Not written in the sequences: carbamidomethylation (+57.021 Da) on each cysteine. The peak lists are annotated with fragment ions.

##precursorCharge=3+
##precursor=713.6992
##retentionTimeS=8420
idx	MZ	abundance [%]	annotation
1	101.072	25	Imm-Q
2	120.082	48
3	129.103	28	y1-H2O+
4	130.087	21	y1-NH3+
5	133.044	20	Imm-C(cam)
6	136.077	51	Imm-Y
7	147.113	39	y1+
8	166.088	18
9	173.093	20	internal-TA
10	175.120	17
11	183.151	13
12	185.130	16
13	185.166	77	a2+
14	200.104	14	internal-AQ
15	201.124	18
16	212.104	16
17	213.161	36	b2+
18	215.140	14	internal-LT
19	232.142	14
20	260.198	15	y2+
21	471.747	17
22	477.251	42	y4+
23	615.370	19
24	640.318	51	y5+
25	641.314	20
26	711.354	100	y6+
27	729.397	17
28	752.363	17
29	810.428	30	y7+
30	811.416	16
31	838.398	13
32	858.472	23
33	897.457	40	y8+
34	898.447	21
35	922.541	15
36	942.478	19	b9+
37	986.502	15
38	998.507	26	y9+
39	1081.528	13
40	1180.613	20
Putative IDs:
1) VLTAEELN[Deamidated]AAQTSVAYGCIK | 95%
Modified residues: deamidation on N8; Error: +9.0 ppm; Source protein: Arginine--tRNA ligase, cytoplasmic (RARS1, P54136); Organism: Homo sapiens; Measured neutral mass: 2138.076 Da; Residues the ladder does not order: V1-L2, T3-A9, A10-Q11, G17-C18

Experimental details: The specimen is from Homo sapiens. Sample conditions: method: Q Exactive, LC-MS/MS. Enzyme used for proteolysis: trypsin. Dissociation method: HCD.